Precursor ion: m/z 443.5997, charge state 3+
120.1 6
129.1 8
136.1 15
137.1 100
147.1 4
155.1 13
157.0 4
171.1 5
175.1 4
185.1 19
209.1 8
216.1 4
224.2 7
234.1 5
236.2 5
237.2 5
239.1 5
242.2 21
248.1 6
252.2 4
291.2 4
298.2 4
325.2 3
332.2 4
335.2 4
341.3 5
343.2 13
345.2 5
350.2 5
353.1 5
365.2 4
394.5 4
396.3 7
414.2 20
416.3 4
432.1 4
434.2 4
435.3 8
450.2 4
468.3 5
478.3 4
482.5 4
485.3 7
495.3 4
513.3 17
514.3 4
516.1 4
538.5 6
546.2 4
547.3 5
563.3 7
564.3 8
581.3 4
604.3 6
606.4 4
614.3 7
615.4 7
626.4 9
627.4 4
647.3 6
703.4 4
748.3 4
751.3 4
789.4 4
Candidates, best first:
* VK[Label:13C(6)15N(2)]ESDK[Label:13C(6)15N(2)]LVATSK[Label:13C(6)15N(2)]: very strong
Mods: a heavy SILAC label on K2, a heavy SILAC label on K6 and a heavy SILAC label on K12
Monoisotopic mass: 1327.7773 Da
Precursor mass error: -0.0 ppm
Organism: Homo sapiens
Neutral mass: 1327.777 Da
Order taken from the database: S4-K6
Ions assigned: 137.1 = y(1)-H2O | 155.1 = y(1) | 236.2 = b(2) | 242.2 = y(2) | 325.2 = y(3)-H2O | 343.2 = y(3) | 365.2 = b(3) | 414.2 = y(4) | 434.2 = b(4)-H2O | 435.3 = b(4)-NH3 | 495.3 = y(5)-H2O | 513.3 = y(5) | 514.3 = y(5) M+1 | 547.3 = y(10)²⁺ | 615.4 = y(11)²⁺ | 626.4 = y(6) | 627.4 = y(6) M+1 | 703.4 = b(6)

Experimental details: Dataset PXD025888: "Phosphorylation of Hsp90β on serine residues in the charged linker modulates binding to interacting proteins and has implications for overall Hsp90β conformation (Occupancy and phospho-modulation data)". Sample from Homo sapiens. Recorded on Orbitrap Fusion. Fragment tolerance: 0.5 m/z.